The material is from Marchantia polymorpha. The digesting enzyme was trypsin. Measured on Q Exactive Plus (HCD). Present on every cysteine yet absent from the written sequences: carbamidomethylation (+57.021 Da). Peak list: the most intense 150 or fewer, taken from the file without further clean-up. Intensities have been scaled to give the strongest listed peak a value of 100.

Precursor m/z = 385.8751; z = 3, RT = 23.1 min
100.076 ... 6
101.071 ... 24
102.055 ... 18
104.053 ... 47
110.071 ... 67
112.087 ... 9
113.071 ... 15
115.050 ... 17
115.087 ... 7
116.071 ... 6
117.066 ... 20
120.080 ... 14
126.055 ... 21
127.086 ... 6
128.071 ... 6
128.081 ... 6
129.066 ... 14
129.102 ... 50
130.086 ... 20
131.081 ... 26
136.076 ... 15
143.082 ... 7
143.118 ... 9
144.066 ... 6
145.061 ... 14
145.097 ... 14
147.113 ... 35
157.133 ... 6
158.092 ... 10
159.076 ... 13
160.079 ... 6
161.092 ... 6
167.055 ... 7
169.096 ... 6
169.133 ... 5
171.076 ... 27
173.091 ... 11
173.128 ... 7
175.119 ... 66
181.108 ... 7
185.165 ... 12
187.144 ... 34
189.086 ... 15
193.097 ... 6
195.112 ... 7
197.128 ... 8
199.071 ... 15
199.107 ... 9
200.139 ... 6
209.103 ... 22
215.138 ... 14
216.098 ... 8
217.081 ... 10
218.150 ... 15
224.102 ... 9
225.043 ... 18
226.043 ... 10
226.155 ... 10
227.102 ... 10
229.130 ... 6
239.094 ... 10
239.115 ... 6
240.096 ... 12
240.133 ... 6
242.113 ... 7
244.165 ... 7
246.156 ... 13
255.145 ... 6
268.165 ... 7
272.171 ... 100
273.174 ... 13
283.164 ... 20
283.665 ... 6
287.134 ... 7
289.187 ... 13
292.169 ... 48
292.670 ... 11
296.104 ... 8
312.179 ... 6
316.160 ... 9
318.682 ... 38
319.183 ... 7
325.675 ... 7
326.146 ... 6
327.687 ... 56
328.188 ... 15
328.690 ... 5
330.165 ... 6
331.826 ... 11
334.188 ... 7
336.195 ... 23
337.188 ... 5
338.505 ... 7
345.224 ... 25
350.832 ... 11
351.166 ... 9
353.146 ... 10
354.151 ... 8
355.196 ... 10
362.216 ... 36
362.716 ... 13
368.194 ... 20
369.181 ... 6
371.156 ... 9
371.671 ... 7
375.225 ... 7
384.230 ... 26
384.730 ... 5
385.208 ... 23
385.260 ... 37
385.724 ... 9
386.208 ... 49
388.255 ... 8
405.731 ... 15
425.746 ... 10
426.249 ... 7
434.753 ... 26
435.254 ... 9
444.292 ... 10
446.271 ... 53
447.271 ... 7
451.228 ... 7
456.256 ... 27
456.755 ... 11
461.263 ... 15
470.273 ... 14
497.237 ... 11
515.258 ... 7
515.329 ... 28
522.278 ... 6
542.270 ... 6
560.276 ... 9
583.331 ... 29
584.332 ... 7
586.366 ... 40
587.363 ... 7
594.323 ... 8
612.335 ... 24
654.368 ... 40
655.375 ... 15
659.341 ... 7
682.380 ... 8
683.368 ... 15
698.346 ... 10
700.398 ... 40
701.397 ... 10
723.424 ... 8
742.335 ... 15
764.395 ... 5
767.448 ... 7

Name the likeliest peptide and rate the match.
ESATIAHTVAR
Confidence: 0.99
Alternatives: none close

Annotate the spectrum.
102.06 = a1 | 110.07 = immonium H | 112.09 = immonium R-NH3 | 158.09 = y1-NH3 | 175.12 = y1 | 189.09 = a2 | 199.07 = b2-H2O | 217.08 = b2 | 229.13 = y2-NH3 | 246.16 = y2 | 283.16 = y5-H2O(2+) | 283.67 = y5-H2O(2+) iso1 | 292.17 = y5(2+) | 292.67 = y5(2+) iso1 | 318.68 = y6-H2O(2+) | 319.18 = y6-H2O(2+) iso1 | 327.69 = y6(2+) | 328.19 = y6(2+) iso1 | 328.69 = y6(2+) iso2 | 345.22 = y3 | 371.16 = b4-H2O | 375.23 = y7-H2O(2+) | 384.23 = y7(2+) | 384.73 = y7(2+) iso1 | 425.75 = y8-H2O(2+) | 426.25 = y8-H2O(2+) iso1 | 434.75 = y8(2+) | 435.25 = y8(2+) iso1 | 446.27 = y4 | 447.27 = y4 iso1 | 461.26 = y9-H2O(2+) | 470.27 = y9(2+) | 583.33 = y5 | 584.33 = y5 iso1 | 654.37 = y6 | 655.38 = y6 iso1 | 767.45 = y7

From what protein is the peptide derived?
Lon protease homolog, mitochondrial (AXG93_1200s1460, A0A176WK88), residues 913 to 923; it is shared, with other genes numbering 1.